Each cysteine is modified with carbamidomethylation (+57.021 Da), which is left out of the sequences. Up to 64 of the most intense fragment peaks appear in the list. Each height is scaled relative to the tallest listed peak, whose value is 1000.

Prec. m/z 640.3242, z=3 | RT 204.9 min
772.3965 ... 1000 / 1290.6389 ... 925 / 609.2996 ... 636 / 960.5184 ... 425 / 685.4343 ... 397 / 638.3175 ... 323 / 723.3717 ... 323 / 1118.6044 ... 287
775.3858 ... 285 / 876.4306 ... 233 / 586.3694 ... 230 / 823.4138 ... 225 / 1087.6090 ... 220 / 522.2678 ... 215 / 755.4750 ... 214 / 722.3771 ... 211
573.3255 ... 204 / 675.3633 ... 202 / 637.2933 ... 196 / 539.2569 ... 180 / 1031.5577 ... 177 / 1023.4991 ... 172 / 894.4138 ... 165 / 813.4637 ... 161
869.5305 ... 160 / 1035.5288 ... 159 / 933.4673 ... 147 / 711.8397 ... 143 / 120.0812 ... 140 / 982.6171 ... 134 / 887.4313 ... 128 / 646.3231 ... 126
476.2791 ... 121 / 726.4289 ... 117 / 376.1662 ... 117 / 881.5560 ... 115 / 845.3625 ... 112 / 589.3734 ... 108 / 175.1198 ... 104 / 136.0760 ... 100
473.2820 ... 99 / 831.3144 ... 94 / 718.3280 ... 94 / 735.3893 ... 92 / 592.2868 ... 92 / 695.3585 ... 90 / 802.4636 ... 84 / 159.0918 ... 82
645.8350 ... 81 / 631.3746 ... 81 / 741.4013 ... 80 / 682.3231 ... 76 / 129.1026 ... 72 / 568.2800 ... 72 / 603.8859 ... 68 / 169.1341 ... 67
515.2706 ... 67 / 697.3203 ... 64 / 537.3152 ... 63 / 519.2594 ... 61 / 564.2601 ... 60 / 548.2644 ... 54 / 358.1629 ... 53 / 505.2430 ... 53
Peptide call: MPFPGVGDSAFSHLSTLR
Confidence: confident
Elemental formula: C86H131N23O25S
Mass error: +5.2 ppm
Bond coverage: 11 of 17
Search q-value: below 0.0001
Peak annotations:
120.0812,F immonium
175.1198,y1
358.1629,b3-18
376.1662,b3
476.2791,y4
515.2706,y15^3
589.3734,y5
645.8350,y12^2
695.3585,y13^2
726.4289,y6
772.3965,y15^2
813.4637,y7
960.5184,y8
1031.5577,y9
1118.6044,y10
1290.6389,y12

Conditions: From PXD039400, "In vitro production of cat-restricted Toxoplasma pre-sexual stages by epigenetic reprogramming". The study covers Homo sapiens and Toxoplasma gondii RH. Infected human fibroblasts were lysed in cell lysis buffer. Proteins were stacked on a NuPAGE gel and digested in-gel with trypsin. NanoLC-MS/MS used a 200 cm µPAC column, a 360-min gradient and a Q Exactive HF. Experimental condition: strain: RH AP2XII-1 mAID / AP2XI-2 mAID; material: infected human foreskin fibroblast cells; genotype: AP2XII-1 and AP2XI-2 conditional double knockdown (auxin-inducible degron); treatment: indole-3-acetic acid (AP2 depletion); time: 48 h; medium: DMEM with 10% fetal bovine serum. The protease used was trypsin. Instrument: Q Exactive HF.